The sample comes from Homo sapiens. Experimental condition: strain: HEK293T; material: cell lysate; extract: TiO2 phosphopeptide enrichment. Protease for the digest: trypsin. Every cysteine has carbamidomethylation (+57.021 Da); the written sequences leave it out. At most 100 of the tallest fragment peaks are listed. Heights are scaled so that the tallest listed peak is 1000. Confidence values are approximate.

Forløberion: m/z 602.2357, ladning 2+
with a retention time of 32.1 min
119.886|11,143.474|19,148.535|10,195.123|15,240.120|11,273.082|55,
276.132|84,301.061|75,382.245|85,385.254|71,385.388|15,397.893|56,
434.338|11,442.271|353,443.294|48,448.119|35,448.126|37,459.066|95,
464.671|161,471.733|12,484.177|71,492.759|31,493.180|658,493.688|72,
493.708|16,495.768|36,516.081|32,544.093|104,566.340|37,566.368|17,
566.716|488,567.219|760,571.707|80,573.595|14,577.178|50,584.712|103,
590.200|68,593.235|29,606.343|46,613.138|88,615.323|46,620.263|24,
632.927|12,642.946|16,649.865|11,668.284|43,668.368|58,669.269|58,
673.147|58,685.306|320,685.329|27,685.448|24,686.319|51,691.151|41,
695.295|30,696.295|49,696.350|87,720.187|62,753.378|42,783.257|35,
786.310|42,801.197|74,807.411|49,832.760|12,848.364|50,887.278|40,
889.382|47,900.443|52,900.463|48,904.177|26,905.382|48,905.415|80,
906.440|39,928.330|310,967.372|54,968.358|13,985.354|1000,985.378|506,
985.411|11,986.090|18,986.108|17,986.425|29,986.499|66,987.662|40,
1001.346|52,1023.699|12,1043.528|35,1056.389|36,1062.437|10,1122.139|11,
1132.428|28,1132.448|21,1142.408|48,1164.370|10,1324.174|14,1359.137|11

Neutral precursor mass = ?
1202.457 Da, i.e. (m/z − 1.00728) × 2.

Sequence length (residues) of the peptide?
9 residues in total.

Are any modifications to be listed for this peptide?
Yep: phosphorylation on Y4 and phosphorylation on Y5.

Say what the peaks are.
385.25 = y3 +PLR | 442.27 = y4 +G | 685.31 = y5 +Y(+79.97) | 928.33 = y6 +Y(+79.97) | 464.67 = y6++ | 985.35 = y7 +G | 493.18 = y7++ | 1132.43 = y8 +F | 566.72 = y8++ | 276.13 = b3 +AFG | 668.28 = y5-NH3 | 801.20 = b6-H2O | 593.24 = parent-H2O++ | 448.13 = int(FGY(+79.97)) | 691.15 = int(FGY(+79.97)Y(+79.97))

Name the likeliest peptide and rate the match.
AFGY(+79.97)Y(+79.97)GPLR, 99%

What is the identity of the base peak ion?
m/z 985.354 represents y7, namely the last 7 residues (GYYGPLR), charge 1+.